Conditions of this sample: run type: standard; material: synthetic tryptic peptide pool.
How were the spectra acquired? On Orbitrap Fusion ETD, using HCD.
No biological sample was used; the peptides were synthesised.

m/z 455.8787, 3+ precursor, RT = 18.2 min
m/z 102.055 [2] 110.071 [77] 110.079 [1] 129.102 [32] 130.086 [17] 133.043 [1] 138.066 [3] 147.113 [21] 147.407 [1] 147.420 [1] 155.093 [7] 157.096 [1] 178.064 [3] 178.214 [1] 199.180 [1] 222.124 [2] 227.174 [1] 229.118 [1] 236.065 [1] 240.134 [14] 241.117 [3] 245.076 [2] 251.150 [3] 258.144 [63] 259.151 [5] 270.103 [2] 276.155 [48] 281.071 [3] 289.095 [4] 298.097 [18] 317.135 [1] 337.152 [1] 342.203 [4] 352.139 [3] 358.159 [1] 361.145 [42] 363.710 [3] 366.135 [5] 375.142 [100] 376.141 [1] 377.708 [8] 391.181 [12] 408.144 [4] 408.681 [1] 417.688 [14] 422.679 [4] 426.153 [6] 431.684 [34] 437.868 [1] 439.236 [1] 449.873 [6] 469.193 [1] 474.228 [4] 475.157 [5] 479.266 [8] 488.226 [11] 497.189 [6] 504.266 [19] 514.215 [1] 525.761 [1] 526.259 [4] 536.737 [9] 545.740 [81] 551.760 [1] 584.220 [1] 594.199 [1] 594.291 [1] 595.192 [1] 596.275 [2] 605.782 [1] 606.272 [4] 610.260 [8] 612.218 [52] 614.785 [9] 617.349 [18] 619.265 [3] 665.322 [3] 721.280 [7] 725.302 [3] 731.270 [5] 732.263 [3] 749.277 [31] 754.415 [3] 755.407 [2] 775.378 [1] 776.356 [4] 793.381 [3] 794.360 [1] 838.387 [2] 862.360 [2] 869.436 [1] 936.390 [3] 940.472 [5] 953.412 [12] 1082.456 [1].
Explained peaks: y_1 = 147.113, y_2 = 276.155, y_3 = 391.181, y_4 = 504.266, y_5 = 617.349, y_6 = 754.415, y_6++ = 377.708, y_7 = 869.436, y_8 = 940.472, y_10++ = 614.785, b_2 = 298.097, b_3 = 426.153, b_4 = 497.189, b_5 = 612.218, b_6 = 749.277, b_6++ = 375.142, b_7 = 862.360, b_7++ = 431.684, b_8++ = 488.226, b_9++ = 545.740, b_10++ = 610.260, y_1-H2O = 129.102, y_1-NH3 = 130.086, y_2-H2O = 258.144, y_9-H2O++ = 525.761, y_9-NH3++ = 526.259, y_10-H2O++ = 605.782, y_10-NH3++ = 606.272, b_3-H2O = 408.144, b_5-NH3 = 595.192, b_6-H2O = 731.270, b_6-H2O++ = 366.135, b_7-H2O++ = 422.679, b_9-H2O++ = 536.737, a_2 = 270.103, a_4 = 469.193, a_5 = 584.220, a_6 = 721.280, parent-H2O+++ = 449.873, int. LL-CO = 199.180, int. LL = 227.174, int. LD = 229.118, int. DE = 245.076, int. HL = 251.150, int. C[+57.0215]Q = 289.095, int. LLD = 342.203, int. LDE = 358.159, int. C[+57.0215]QAD = 475.157, int. DHLL = 479.266, immonium E = 102.055, immonium H = 110.071, immonium C(cam) = 133.043, y_2-H2O M+1 = 259.151, b_6-H2O M+1 = 732.263, y_6 M+1 = 755.407
Candidate sequences:
1. HC[+57.0215]QADHLLDEK (prob. 99%)
Modifications: carbamidomethylation on C2
Calculated mass: 1364.6143 Da
Precursor error: -0.0 ppm
Explained intensity: 83%
Cleavages seen: 10 of 10
Observed mass: 1364.614 Da
Residues whose order the peaks leave open: none